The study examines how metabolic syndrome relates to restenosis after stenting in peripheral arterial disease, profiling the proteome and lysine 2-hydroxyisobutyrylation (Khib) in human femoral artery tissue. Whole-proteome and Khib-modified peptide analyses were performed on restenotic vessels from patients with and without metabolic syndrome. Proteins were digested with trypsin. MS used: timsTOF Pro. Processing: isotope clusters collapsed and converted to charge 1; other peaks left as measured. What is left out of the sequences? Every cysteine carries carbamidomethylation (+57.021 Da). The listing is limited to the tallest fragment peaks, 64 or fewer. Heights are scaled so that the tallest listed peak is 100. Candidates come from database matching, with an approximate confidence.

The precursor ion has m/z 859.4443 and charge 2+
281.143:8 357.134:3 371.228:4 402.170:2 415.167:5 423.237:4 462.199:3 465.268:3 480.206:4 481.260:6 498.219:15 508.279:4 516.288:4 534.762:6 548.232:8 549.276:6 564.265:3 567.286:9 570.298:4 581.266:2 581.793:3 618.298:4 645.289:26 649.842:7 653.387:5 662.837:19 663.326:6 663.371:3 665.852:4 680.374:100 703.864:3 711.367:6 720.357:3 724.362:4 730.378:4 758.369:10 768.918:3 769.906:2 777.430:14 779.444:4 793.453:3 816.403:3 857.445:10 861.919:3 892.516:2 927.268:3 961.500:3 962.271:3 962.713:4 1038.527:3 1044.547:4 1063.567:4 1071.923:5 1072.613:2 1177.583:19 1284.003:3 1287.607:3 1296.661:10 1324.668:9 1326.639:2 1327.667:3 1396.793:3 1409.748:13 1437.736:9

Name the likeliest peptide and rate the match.
1) TAHISGLPPSTDFIVY, 0.99

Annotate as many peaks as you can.
371.23,int. ISGL
423.24,b4
481.26,b10++
498.22,int. PPSTD
549.28,b6-H2O
567.29,b6
645.29,int. PPSTDF
662.84,b13++
680.37,b7
768.92,b15++
777.43,b8
961.50,b10
1038.53,y9
1044.55,b11-H2O
1177.58,b12
1296.66,a13
1324.67,b13
1409.75,a14
1437.74,b14

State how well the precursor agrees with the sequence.
Calculated m/z 859.4434 implies an error of +1.0 ppm.